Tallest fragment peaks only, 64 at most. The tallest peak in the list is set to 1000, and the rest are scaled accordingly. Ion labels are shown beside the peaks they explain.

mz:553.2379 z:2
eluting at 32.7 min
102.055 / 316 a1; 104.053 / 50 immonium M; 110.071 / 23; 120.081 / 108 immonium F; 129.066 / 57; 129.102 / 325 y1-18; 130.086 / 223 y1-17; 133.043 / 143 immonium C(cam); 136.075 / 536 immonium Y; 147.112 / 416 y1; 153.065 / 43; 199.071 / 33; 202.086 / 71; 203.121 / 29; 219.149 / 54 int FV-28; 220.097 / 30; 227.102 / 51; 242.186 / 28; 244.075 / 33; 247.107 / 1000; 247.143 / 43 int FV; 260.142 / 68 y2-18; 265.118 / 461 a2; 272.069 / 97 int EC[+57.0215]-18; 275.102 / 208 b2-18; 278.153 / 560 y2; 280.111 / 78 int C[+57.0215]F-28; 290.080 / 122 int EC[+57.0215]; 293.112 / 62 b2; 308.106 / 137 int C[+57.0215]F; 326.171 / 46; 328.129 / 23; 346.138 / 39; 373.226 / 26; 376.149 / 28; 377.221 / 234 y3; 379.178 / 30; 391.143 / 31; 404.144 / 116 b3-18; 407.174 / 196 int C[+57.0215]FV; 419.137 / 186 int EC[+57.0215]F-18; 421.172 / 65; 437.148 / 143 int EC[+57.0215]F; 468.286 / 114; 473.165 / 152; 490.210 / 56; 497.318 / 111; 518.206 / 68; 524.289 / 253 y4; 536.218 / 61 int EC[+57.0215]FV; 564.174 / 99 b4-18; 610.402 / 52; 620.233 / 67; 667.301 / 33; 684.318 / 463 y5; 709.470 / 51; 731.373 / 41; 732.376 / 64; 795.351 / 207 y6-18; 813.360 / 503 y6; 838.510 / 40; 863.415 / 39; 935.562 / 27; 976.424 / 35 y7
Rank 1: EYEC[+57.0215]FVMK - very high, 99%
Formula: C49H72N10O15S2
Share of listed intensity explained: 71%
Backbone bonds with an ion: 7 of 7
Protein match: Beta-taxilin (TXLNB, Q8N3L3)
Neutral mass: 1104.461 Da
Residues the ladder does not order: none

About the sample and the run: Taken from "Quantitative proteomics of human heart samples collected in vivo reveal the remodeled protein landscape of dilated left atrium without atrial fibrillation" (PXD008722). Taxon: Homo sapiens. Sample conditions: material: right atrium biopsy; clinical group: mitral valve regurgitation; fraction: 2. For digestion, trypsin was used. The instrument was Q Exactive, and the fragmentation method was HCD.